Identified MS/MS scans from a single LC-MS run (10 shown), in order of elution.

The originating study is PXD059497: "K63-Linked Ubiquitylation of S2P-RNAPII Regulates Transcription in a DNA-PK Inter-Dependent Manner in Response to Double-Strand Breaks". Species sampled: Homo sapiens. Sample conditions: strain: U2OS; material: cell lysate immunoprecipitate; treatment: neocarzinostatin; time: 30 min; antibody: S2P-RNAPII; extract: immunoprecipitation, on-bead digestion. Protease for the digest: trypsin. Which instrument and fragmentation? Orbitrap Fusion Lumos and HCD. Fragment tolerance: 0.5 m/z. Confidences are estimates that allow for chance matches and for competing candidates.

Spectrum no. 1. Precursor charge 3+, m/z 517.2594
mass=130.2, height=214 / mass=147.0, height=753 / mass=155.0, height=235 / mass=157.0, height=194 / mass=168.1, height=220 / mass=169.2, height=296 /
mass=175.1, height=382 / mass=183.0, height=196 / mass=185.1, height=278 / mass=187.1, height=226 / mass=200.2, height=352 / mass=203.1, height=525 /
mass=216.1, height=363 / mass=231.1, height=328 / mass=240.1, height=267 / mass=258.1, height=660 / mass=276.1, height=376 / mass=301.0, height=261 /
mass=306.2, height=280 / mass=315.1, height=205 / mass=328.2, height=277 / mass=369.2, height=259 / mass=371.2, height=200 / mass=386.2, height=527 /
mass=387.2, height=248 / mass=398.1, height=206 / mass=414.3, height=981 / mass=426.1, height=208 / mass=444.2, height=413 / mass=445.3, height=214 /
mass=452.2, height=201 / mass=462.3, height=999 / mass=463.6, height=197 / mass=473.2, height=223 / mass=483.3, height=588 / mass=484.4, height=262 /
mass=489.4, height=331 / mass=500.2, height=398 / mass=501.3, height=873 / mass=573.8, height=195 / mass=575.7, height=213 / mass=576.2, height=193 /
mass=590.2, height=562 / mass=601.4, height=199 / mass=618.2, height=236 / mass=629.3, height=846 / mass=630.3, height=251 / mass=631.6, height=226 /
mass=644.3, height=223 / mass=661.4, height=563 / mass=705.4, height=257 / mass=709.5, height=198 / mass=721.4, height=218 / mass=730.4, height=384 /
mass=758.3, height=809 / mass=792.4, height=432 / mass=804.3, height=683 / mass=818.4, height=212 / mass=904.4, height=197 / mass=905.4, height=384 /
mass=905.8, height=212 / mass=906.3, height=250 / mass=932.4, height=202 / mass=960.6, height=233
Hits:
#1 RGSLSQEMAKGEEK (99%)
Mods: none
Precursor error: -0.2 ppm
Matched intensity: 39%
Bonds covered: 11 of 13
Peak assignments:
y1+: 147.0
y3++: 203.1
y2+: 276.1
b3+: 301.0
b6++: 315.1
b4+: 414.3
y4+: 462.3
b5+: 501.3
y5+: 590.2
a6+: 601.4
b6+: 629.3
b6+ isotope: 630.3
y6-NH3+: 644.3
y6+: 661.4
b7+: 758.3
y7+: 792.4

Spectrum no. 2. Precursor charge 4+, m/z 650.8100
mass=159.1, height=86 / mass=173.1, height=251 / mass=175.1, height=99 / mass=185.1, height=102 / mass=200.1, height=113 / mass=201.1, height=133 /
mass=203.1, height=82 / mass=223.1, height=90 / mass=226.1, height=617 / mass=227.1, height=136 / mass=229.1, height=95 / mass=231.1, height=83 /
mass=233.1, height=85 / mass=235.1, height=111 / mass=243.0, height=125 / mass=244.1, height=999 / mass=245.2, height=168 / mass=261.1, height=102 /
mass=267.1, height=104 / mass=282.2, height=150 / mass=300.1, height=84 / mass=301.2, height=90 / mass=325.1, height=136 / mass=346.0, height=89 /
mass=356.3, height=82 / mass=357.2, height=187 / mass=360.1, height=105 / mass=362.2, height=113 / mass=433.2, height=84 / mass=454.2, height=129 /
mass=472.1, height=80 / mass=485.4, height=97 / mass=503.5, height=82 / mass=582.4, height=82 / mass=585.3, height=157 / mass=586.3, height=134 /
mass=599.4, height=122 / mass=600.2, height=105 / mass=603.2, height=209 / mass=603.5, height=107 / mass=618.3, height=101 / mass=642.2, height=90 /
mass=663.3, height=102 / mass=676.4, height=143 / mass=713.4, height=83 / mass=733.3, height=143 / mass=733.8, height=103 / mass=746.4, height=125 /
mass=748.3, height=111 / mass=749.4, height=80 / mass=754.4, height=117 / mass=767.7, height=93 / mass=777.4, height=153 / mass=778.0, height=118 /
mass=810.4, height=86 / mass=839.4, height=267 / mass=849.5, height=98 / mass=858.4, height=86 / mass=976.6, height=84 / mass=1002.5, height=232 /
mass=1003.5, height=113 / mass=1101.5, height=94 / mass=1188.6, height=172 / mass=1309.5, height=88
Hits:
#1 TAKPKVEMYSGSDDDDDFNKLPK (99%)
Mods: none
Precursor error: -0.1 ppm
Matched intensity: 34%
Bonds covered: 10 of 22
Peak assignments:
b2+: 173.1
y2-H2O+: 226.1
y2+: 244.1
b3+: 301.2
y3+: 357.2
y4+: 485.4
y5+: 599.4
y13++: 733.3
y6+ or b14-H2O++: 746.4
b7+: 754.4
y21+++: 810.4
y15++: 858.4
y8+: 976.6

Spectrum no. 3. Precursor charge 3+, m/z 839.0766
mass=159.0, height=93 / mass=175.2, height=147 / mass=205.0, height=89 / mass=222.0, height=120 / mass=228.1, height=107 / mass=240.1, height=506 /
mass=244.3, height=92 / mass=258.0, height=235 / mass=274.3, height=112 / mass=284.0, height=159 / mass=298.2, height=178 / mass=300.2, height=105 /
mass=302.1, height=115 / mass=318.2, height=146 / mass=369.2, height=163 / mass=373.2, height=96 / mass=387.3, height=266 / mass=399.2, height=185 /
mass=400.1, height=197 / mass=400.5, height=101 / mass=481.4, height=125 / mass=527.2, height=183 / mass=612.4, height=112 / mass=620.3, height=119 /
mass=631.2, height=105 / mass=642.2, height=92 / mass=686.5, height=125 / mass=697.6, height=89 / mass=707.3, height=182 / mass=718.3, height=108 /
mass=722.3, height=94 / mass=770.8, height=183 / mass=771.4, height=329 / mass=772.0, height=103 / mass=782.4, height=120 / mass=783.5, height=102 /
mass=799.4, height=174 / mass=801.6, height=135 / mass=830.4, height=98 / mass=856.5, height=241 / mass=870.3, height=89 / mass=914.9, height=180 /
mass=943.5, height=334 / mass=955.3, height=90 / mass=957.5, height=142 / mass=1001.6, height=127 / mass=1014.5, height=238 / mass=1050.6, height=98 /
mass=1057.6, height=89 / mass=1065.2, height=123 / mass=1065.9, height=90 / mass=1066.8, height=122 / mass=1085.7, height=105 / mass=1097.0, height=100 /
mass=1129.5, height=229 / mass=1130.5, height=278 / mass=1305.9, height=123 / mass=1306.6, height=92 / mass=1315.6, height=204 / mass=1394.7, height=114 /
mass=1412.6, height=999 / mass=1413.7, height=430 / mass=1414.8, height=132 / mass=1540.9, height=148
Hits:
#1 EKEGMLMGVKPGEDASGPAEDLVR (99%)
Mods: none
Precursor error: -0.6 ppm
Matched intensity: 52%
Bonds covered: 13 of 23
Peak assignments:
y1+: 175.2
b2-H2O+: 240.1
b2+: 258.0
y2+: 274.3
b3-H2O+ or y3-H2O+: 369.2
y3+: 387.3
b12-H2O++: 620.3
y14++: 707.3
y15++: 770.8
y7-NH3+: 782.4
y7+: 799.4
b16++: 830.4
y8+: 856.5
y18++: 914.9
y9+: 943.5
b9-H2O+: 957.5
y10+: 1014.5
y21++ or b21++: 1065.2
y11+: 1129.5
y13+: 1315.6
y14-H2O+: 1394.7
y14+: 1412.6
y14+ isotope: 1413.7

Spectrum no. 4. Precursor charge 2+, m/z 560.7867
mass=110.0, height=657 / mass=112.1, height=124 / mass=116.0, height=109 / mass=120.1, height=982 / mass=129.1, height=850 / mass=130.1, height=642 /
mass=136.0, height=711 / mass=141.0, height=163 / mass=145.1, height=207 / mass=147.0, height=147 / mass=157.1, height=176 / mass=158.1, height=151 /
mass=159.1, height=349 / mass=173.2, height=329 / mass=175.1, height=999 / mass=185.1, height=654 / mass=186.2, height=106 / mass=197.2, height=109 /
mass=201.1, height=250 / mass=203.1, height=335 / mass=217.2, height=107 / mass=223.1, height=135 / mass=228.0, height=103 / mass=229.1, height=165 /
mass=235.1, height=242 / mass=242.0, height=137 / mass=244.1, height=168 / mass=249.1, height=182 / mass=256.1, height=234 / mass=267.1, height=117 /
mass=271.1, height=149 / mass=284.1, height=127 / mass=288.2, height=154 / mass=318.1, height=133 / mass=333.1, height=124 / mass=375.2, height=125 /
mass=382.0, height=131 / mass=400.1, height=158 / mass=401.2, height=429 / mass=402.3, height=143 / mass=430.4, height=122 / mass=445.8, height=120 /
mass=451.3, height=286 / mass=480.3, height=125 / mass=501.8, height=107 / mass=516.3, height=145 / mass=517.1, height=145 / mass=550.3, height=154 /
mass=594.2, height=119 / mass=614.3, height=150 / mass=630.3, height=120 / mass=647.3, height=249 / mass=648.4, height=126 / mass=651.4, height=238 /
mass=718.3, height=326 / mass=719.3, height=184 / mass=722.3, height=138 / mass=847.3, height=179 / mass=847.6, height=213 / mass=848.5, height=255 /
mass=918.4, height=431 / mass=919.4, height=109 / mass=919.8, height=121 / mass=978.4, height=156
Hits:
#1 ISSDM(ox)PVSLR (85%)
Mods: oxidation on M5
Precursor error: -0.5 ppm
Matched intensity: 20%
Bonds covered: 6 of 9
Peak assignments:
y1-H2O+: 157.1
a2+: 173.2
y1+: 175.1
b2+: 201.1
b3+ or y2+: 288.2
y3+: 375.2
b5+: 550.3
b6+: 647.3
b6+ isotope: 648.4
y6+: 718.3
y6+ isotope: 719.3

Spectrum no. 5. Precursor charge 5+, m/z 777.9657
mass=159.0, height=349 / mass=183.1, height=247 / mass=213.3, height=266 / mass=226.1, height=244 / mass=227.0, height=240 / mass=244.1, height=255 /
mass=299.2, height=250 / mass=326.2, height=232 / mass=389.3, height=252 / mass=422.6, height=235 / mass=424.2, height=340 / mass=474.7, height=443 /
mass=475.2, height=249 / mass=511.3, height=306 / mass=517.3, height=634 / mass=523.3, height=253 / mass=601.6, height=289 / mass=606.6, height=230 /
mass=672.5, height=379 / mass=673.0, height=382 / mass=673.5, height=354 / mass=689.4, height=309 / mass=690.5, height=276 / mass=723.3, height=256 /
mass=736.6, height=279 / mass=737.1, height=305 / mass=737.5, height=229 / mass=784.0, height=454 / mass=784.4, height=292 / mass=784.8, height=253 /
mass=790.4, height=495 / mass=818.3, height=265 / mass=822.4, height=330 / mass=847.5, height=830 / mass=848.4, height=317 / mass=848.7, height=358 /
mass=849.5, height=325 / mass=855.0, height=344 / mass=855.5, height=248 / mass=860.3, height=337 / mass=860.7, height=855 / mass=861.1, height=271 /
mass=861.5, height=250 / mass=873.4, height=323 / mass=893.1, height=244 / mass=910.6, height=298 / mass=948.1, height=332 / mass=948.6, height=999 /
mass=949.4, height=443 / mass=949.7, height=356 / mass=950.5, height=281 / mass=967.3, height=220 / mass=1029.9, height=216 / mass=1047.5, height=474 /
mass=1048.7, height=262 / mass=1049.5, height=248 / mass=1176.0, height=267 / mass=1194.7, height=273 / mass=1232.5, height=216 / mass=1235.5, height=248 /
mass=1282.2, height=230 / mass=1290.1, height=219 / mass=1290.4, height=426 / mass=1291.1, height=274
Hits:
#1 ENNYRGHGDSVDQLC(cam)WHPSNPDLFVTASGDKTIR (90%)
Mods: carbamidomethylation on C15
Precursor error: -0.1 ppm
Matched intensity: 40%
Bonds covered: 13 of 33
Peak assignments:
imm W: 159.0
b2-H2O+: 226.1
b2+: 244.1
y3+: 389.3
y8++: 424.2
y9++: 474.7
y4+: 517.3
b12++: 673.0
y6+: 689.4
b13++: 737.1
b21+++: 822.4
y8+: 847.5
y8+ isotope: 848.4
b22+++: 860.7
b15++: 873.4
y9+: 948.6
y10+: 1047.5
y11+: 1194.7
b21++: 1232.5
b22++: 1290.4

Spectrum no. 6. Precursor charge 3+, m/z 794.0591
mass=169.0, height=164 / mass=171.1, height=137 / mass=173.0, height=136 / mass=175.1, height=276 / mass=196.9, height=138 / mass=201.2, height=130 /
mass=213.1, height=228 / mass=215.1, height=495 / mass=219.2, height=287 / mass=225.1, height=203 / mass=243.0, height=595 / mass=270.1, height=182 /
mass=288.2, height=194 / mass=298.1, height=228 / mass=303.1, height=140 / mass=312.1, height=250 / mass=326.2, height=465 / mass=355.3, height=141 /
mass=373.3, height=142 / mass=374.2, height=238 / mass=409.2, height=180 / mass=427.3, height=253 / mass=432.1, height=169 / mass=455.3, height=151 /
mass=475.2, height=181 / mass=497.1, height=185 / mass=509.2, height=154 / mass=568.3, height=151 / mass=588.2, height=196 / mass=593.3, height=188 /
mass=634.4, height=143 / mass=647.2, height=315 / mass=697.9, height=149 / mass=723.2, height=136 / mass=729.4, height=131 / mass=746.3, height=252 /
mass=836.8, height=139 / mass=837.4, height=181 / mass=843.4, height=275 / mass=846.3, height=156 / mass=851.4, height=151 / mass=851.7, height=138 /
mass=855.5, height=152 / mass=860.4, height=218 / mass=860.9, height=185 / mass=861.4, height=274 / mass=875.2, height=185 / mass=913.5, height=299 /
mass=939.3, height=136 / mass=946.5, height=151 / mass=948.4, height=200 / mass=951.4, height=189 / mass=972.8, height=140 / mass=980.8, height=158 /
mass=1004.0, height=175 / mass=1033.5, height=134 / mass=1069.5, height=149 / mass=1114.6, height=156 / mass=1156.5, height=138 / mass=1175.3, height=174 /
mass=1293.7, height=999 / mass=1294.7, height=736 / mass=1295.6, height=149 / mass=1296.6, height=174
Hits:
#1 LEMSSLPDLTPTFNKLC(cam)GNSR (90%)
Mods: carbamidomethylation on C17
Precursor error: -0.3 ppm
Matched intensity: 37%
Bonds covered: 8 of 20
Peak assignments:
y1+: 175.1
a2+: 215.1
b2-H2O+: 225.1
b2+: 243.0
b3+: 374.2
y5+: 593.3
b12-H2O++: 634.4
y11++: 647.2
y12++: 697.9
b8-H2O+: 855.5
y15++: 860.4
y8+: 948.4
y18++: 1004.0
y19++ or b10-H2O+: 1069.5
y11+: 1293.7
y11+ isotope: 1294.7

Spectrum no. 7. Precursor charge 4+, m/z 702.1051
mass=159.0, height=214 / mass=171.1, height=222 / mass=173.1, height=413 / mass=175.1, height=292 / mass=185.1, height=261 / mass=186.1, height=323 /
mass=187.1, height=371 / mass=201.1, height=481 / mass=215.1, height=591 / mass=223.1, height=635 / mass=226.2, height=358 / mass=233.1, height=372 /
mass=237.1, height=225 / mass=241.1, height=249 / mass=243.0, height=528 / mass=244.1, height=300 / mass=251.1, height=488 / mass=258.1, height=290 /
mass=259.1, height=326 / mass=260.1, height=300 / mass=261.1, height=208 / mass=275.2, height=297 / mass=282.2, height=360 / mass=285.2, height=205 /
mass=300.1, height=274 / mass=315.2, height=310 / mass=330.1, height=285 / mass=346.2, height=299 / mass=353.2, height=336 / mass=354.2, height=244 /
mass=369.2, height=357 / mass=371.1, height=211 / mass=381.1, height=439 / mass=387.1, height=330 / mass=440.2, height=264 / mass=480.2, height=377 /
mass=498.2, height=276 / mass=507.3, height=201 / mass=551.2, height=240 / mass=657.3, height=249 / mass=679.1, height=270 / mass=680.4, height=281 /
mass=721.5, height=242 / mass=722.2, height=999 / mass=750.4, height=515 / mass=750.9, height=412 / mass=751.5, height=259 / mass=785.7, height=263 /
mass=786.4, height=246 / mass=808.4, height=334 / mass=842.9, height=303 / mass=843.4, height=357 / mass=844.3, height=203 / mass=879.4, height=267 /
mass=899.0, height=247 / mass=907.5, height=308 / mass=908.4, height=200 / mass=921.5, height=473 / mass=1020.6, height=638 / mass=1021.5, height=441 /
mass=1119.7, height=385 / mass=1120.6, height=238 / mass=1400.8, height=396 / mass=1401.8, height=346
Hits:
#1 YSLEGAEELENAVSGHVVLEATTMKK (99%)
Mods: none
Precursor error: +0.4 ppm
Matched intensity: 34%
Bonds covered: 13 of 25
Peak assignments:
a2+: 223.1
b2-H2O+: 233.1
b2+: 251.1
y2+: 275.2
b3-H2O+: 346.2
b8++: 440.2
y4+: 507.3
y14++: 750.9
y15++: 786.4
y7+: 808.4
y16++: 842.9
b8+: 879.4
y17++: 907.5
y8+: 921.5
y9+: 1020.6
y9+ isotope: 1021.5
y10+: 1119.7
y10+ isotope: 1120.6
y13+: 1400.8
y13+ isotope: 1401.8

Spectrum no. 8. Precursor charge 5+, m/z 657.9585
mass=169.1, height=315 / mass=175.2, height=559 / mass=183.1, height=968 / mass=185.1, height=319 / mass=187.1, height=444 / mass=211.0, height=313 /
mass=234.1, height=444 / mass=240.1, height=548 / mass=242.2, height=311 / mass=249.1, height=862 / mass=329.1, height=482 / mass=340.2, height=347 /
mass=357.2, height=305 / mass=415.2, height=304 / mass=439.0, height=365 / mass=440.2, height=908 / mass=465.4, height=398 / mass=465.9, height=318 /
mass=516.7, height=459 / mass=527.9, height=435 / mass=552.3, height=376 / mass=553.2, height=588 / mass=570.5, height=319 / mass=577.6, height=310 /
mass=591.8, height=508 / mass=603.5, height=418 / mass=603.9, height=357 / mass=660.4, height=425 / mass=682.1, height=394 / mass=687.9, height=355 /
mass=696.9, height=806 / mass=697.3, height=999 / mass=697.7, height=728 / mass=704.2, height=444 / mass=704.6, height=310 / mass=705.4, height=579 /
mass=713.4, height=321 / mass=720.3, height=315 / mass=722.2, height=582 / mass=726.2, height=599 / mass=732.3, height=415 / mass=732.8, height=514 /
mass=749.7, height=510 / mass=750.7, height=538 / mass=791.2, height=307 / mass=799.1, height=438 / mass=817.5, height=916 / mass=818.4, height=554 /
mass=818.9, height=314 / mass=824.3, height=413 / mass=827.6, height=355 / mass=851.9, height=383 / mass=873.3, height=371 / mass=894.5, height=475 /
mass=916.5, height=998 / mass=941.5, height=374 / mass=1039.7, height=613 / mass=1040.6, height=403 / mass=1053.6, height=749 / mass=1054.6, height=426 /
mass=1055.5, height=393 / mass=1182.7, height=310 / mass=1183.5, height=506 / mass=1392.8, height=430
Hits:
#1 QAEQLVFPLEKEEPAIAPIEHVLSGWKAR (90%)
Mods: none
Precursor error: +0.1 ppm
Matched intensity: 19%
Bonds covered: 7 of 28
Peak assignments:
y1+: 175.2
b3+: 329.1
y7+: 817.5
y7+ isotope: 818.4
y16++ or y23+++: 873.3
y8+: 916.5
y9+: 1053.6
y9+ isotope: 1054.6
y10+: 1182.7
y12+: 1392.8

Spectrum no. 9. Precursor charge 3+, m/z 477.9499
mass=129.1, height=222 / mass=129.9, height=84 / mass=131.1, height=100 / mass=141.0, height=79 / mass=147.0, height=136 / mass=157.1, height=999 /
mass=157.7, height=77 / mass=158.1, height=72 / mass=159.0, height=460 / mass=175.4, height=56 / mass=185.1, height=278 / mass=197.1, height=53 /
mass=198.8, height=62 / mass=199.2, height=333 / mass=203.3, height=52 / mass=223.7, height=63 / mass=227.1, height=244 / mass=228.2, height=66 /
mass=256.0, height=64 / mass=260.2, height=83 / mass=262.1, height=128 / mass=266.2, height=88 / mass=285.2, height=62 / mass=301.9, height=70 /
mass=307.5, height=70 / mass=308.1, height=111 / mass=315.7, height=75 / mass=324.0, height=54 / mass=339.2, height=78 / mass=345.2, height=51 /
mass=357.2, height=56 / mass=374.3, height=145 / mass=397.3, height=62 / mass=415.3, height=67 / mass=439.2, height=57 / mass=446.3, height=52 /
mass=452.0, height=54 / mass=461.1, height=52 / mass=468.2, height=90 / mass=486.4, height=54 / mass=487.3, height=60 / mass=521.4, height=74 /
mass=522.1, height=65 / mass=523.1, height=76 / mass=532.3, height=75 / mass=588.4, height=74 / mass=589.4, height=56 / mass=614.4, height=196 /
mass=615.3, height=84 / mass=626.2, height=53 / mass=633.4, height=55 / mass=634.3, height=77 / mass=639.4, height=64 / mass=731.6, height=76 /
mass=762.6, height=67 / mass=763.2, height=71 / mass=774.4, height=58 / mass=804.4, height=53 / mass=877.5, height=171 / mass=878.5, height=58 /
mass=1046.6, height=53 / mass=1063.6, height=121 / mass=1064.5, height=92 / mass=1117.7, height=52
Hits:
#1 ALALWDKLFNLK (99%)
Mods: none
Precursor error: -0.5 ppm
Matched intensity: 46%
Bonds covered: 8 of 11
Peak assignments:
y1-H2O+: 129.1
y2++: 131.1
y1+: 147.0
a2+: 157.1
imm W: 159.0
b2+: 185.1
y2+: 260.2
y3-NH3+: 357.2
y3+: 374.3
y7++: 439.2
y4+: 521.4
y8++: 532.3
y6+: 762.6
y7+: 877.5
y7+ isotope: 878.5
y8+: 1063.6
y8+ isotope: 1064.5

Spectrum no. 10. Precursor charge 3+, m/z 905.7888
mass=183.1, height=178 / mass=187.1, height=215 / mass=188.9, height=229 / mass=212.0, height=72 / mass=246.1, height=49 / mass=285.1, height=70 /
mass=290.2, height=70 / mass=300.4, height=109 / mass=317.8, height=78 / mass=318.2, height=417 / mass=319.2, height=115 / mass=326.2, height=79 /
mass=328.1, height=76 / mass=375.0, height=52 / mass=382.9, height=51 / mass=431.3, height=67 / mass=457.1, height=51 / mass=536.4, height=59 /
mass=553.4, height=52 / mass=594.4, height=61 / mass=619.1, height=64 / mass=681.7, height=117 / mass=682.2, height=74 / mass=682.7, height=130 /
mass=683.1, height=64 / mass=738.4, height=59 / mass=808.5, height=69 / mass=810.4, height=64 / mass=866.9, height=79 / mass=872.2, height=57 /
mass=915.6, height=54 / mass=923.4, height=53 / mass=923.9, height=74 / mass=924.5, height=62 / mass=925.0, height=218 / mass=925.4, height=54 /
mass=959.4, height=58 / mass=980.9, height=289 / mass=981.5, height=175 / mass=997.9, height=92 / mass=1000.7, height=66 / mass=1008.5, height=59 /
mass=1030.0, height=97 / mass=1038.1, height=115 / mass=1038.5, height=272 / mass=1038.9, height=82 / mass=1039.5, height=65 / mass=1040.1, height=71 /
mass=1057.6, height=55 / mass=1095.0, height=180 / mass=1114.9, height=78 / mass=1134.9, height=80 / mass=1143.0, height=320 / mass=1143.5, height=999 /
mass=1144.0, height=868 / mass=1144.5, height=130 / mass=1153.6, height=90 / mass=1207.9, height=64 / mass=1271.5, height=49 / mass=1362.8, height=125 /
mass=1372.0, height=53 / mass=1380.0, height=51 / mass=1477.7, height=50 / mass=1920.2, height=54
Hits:
#1 MGELPLDINIQEPRWDQSTFLGR (99%)
Mods: none
Precursor error: -1.5 ppm
Matched intensity: 39%
Bonds covered: 12 of 22
Peak assignments:
b2+: 188.9
a3+: 290.2
b3+: 318.2
b4+: 431.3
y11++: 681.7
b7-H2O+: 738.4
y7+: 808.5
y13++: 810.4
y14++: 866.9
y8+: 923.4
y15++: 923.9
y16++: 980.9
y17++: 1038.5
y18++: 1095.0
y19++: 1143.5
y11+: 1362.8